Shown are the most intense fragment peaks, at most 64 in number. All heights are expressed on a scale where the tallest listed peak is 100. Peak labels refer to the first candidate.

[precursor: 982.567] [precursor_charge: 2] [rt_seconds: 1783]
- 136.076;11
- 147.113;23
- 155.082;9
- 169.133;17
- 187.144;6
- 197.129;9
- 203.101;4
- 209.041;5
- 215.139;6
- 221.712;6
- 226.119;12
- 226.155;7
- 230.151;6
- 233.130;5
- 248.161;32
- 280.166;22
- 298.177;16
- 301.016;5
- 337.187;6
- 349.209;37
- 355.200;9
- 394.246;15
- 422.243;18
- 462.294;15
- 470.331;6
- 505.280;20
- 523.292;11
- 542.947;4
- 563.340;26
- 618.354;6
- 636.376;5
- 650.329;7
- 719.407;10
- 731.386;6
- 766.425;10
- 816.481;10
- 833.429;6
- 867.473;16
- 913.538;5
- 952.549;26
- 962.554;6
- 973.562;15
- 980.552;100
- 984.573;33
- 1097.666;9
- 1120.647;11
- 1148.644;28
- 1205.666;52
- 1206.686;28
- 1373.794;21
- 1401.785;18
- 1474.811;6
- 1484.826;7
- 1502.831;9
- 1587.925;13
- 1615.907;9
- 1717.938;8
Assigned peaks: y1 = 147.113, y2 = 248.161, y3 = 349.209, y4 = 462.294, y5 = 563.340, y8 = 816.481, y10 = 984.573, y11 = 1097.666, b7 = 766.425, b8 = 867.473, b9 = 980.552, b11 = 1148.644, b12 = 1205.666, b14 = 1401.785, b15 = 1502.831, b16 = 1615.907, y2-H2O = 230.151, b6-NH3 = 650.329, b15-H2O = 1484.826, a2 = 197.129, a11 = 1120.647, a14 = 1373.794, a16 = 1587.925, prec-H2O²⁺ = 973.562, int. GP = 155.082, int. TL-CO = 187.144, int. TT = 203.101, int. TL = 215.139, int. PAG = 226.119, int. PVT-H2O = 280.166, int. PVT = 298.177, int. GPVT = 355.200, int. PAGPV = 422.243, int. PAGPVT = 523.292
Plausible peptides: {"[Gln->pyro-Glu]-QLQGRTVTLPAGPVTLTTK": 0.99}
Elemental formula: C87H150N24O27
Calculated mass: 1963.1102 Da
Bonds covered: 10 of 18
Taxon: Nitrospira moscoviensis
Precursor neutral mass: 1963.119 Da
Residues whose order the peaks leave open: Q1-V7, P10-A11, P13-V14

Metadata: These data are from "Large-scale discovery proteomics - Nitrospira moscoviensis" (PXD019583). Sample: Nitrospira moscoviensis. Conditions of this sample: strain: M-1; genome: NZ_CP011801.1; material: cells; medium: NOB mineral salts medium with nitrite; setting: membrane bioreactor, steady state; extract: membrane protein fraction (DDM solubilised). Proteolytic enzyme: trypsin. Acquisition instrument: Q Exactive.